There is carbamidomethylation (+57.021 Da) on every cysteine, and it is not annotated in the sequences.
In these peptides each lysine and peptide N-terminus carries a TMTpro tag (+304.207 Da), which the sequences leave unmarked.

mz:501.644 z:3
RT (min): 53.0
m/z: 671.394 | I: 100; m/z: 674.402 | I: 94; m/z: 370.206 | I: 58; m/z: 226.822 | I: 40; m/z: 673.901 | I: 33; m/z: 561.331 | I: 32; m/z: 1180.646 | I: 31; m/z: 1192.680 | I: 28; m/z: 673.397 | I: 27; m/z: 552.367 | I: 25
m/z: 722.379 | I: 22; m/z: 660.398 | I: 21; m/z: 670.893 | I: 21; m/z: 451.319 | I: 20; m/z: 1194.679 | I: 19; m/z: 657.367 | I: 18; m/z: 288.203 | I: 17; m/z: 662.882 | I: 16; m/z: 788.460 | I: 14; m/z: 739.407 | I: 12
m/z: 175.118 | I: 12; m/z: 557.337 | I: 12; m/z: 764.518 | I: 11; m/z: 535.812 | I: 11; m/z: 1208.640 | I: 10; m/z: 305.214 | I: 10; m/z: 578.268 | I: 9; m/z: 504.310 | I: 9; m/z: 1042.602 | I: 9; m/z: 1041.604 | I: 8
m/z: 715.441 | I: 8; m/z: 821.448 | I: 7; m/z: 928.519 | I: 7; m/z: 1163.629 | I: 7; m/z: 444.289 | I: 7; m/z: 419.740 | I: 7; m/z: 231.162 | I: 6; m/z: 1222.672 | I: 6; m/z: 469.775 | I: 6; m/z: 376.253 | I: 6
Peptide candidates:
#1 RYDVLTK	very strong, 98%
PTMs: only the fixed ones
Theoretical neutral mass: 1501.9114 Da
Intensity explained: 23%
Backbone bonds with an ion: 5 of 6
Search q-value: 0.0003
Protein match: YARHG domain-containing protein (Bd2480, Q6MKC2)
Position in protein: 137-143
Species: Bdellovibrio bacteriovorus
Observed mass: 1501.910 Da
Order taken from the database: Y2-D3
Assignments: b3++ (370.206); y2 (552.367); b3-NH3 (722.379); y1 (451.319); b3 (739.407); y4 (764.518); tag ion (305.214); y6 (1042.602); b4-NH3 (821.448); b4++ (419.740); b1++ (231.162)

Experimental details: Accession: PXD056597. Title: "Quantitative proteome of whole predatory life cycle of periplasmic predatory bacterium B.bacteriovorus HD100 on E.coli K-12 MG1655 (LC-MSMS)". The origin of the sample is Bdellovibrio bacteriovorus HD100. The sample: strain: HD100 and K-12 MG1655; material: cell pellet; genotype: wild type; medium: Ca/HEPES buffer. Cleavage enzyme: trypsin. Instrument for these spectra: Orbitrap Fusion Lumos.